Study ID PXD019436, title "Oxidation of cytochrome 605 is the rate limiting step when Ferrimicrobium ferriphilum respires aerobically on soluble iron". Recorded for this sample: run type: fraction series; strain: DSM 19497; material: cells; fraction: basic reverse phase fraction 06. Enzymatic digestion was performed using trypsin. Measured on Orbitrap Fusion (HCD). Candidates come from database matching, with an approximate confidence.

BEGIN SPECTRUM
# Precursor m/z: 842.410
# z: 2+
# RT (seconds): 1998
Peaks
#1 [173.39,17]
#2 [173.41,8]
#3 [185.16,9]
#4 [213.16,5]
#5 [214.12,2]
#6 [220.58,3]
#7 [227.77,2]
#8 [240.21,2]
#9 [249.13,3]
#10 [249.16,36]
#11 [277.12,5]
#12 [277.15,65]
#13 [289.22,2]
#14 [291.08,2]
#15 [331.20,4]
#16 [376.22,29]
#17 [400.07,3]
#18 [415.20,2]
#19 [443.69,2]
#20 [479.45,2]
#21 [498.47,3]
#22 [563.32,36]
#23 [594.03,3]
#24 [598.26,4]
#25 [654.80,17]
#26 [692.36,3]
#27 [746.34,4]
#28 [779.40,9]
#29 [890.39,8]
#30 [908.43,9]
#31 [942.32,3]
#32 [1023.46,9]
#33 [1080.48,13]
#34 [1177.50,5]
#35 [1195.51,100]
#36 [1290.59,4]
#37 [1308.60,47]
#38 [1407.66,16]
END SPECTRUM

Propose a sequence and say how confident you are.
YLVIN[Deamidated]GDESEPATFK, 0.99

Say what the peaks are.
563.32 -> y5; 692.36 -> y6 +E; 779.40 -> y7 +S; 908.43 -> y8 +E; 1023.46 -> y9 +D; 1080.48 -> y10 +G; 1195.51 -> y11 +N[Deamidated]; 598.26 -> y11++; 1308.60 -> y12 +I; 654.80 -> y12++; 1407.66 -> y13 +V; 277.15 -> b2 +YL; 376.22 -> b3 +V; 1177.50 -> y11-H2O; 1290.59 -> y12-H2O; 249.16 -> a2; 185.16 -> internal LV-CO; 213.16 -> internal LV

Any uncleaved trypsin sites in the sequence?
Zero.

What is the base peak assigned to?
m/z 1195.51: y11, the last 11 residues (NGDESEPATFK), charge 1+.

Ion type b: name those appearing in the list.
b2 and b3.